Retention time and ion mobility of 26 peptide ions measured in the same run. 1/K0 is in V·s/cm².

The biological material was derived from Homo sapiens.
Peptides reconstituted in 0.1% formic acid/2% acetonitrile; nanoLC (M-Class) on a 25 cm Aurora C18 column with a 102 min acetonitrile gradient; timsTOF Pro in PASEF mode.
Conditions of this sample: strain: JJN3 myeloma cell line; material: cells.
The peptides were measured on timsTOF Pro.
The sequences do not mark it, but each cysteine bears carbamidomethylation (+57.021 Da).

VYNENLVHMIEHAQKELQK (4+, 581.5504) RT 84.8 min; 1/K0 = 0.835
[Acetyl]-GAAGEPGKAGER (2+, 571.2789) RT 14.0 min; 1/K0 = 0.835
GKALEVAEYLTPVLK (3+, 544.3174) RT 90.2 min; 1/K0 = 0.822
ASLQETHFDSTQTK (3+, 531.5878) RT 39.5 min; 1/K0 = 0.768
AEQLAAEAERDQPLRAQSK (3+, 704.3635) RT 46.8 min; 1/K0 = 0.918
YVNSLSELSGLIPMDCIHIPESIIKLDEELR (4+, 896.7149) RT 116.8 min; 1/K0 = 0.941
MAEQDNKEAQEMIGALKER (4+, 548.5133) RT 66.4 min; 1/K0 = 0.822
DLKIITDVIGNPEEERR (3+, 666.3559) RT 84.2 min; 1/K0 = 0.903
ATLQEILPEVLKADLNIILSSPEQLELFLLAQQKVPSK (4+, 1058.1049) RT 119.0 min; 1/K0 = 1.147
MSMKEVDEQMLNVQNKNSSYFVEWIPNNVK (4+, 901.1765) RT 100.5 min; 1/K0 = 1.057
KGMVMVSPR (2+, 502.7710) RT 36.1 min; 1/K0 = 0.854
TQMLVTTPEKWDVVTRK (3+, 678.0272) RT 70.6 min; 1/K0 = 0.910
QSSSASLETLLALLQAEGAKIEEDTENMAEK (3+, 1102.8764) RT 117.7 min; 1/K0 = 1.108
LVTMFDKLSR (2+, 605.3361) RT 66.1 min; 1/K0 = 0.938
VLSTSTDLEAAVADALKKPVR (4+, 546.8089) RT 91.6 min; 1/K0 = 0.841
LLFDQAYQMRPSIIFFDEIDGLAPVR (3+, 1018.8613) RT 114.3 min; 1/K0 = 1.044
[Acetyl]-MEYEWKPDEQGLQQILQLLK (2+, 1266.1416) RT 117.6 min; 1/K0 = 1.479
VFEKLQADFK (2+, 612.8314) RT 60.8 min; 1/K0 = 0.950
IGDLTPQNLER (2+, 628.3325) RT 60.4 min; 1/K0 = 0.883
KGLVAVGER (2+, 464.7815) RT 32.2 min; 1/K0 = 0.802
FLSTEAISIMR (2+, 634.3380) RT 85.4 min; 1/K0 = 0.907
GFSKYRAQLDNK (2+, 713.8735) RT 82.0 min; 1/K0 = 1.016
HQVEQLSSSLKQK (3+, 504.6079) RT 32.8 min; 1/K0 = 0.815
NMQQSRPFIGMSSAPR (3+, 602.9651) RT 54.7 min; 1/K0 = 0.818
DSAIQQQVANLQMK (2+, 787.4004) RT 74.7 min; 1/K0 = 1.004
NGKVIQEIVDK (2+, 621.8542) RT 44.4 min; 1/K0 = 0.906